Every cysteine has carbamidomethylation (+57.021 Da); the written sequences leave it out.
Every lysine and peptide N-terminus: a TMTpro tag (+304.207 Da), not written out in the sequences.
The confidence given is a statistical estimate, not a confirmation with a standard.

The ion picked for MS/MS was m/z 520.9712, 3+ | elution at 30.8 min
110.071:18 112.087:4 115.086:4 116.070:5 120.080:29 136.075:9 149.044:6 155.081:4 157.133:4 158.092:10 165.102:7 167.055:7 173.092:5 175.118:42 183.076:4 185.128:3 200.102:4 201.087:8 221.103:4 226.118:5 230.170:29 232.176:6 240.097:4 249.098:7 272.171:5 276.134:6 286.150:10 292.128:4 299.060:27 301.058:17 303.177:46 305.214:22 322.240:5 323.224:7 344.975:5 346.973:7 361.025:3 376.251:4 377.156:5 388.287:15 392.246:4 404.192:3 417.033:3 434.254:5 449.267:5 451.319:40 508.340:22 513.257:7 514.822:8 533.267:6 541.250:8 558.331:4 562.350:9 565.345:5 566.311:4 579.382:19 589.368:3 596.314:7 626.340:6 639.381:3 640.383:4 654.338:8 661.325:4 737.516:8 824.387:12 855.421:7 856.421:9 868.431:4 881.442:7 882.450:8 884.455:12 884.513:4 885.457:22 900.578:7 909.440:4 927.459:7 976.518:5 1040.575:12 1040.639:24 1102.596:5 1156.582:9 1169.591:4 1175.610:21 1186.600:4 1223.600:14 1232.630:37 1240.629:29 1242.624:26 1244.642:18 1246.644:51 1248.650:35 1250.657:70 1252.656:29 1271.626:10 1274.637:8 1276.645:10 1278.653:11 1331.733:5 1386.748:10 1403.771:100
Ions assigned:
* 112.087 = imm. R-NH3
* 136.075 = imm. Y
* 158.092 = y1-NH3
* 175.118 = y1
* 286.150 = y2-NH3
* 303.177 = y2
* 305.214 = cleaved tag
* 514.822 = b3++
* 533.267 = y4
* 565.345 = b4++
* 661.325 = y5
* 737.516 = b1
* 824.387 = y6
* 900.578 = b2
Top hit: KYQTEQR
Reliability: highly likely
PTMs: only the fixed ones; Theoretical neutral mass: 1559.8917 Da; Mass error: +0.1 ppm; Share of listed intensity explained: 15%; Cleavages seen: 6 of 6; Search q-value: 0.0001; Protein match: BAR/IMD domain-containing adapter protein 2 (Baiap2, Q8BKX1); Taxon: Mus musculus

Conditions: Derived from Mus musculus. Experimental condition: material: chondrocytes; extract: total protein (unenriched); fraction: 10. The protease here was trypsin. The mass spectrometer was Orbitrap Fusion Lumos.